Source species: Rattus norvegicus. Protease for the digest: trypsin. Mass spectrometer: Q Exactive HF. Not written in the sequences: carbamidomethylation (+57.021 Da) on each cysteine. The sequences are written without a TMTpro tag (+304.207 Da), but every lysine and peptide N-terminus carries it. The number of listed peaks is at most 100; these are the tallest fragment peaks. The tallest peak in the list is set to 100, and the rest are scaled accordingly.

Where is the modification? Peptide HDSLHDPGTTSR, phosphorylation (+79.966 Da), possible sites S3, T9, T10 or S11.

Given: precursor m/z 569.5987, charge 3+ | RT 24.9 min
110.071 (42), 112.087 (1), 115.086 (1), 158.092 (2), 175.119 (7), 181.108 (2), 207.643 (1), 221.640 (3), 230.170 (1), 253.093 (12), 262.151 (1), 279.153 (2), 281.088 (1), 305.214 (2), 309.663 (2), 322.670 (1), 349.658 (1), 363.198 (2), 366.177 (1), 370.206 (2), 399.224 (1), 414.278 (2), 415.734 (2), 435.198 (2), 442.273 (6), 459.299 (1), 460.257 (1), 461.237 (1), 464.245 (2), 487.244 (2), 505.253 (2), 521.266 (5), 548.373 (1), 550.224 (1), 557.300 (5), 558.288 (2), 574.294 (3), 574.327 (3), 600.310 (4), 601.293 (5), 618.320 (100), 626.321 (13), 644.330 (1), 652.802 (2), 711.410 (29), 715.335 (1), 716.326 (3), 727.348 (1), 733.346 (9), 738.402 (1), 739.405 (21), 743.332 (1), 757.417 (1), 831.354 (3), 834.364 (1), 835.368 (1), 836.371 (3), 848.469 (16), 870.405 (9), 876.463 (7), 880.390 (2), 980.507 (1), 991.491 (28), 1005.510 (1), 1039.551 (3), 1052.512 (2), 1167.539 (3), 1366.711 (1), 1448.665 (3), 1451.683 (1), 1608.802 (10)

Placement on S3 fits y6 at 618.320, y7 at 733.346 and y8 at 870.405; placement on T9 does not. There is a fit between y6 at 618.320, y7 at 733.346 and y8 at 870.405 and S3, and none between y6 at 618.320, y7 at 733.346 and y8 at 870.405 and T10. Modification at S3 explains y6 at 618.320, y7 at 733.346 and y8 at 870.405; modification at S11 does not. HDS[Phospho]LHDPGTTSR, modified at S3.

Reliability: 99%
Ion assignments: y1 = 175.12; y2 = 262.15; y3 = 363.20; y4 = 464.25; y5 = 521.27; y6 = 618.32; y6^2 = 309.66; y7 = 733.35; y8 = 870.41; b1 = 442.27; b1^2 = 221.64; b2 = 557.30; b2^2 = 279.15; y1-17 = 158.09; y6-18 = 600.31; y6-17 = 601.29; y7-18 = 715.34; y7-17 = 716.33; y10-98 = 1052.51; y11-98 = 1167.54; b3-98 = 626.32; b4-98 = 739.41; b4-98^2 = 370.21; b5-98 = 876.46; b6-98 = 991.49; a1 = 414.28; internal HD = 253.09; internal S[Phospho]L = 281.09; internal LHD = 366.18; imm. H = 110.07; imm. R-17 = 112.09; cleaved tag = 305.21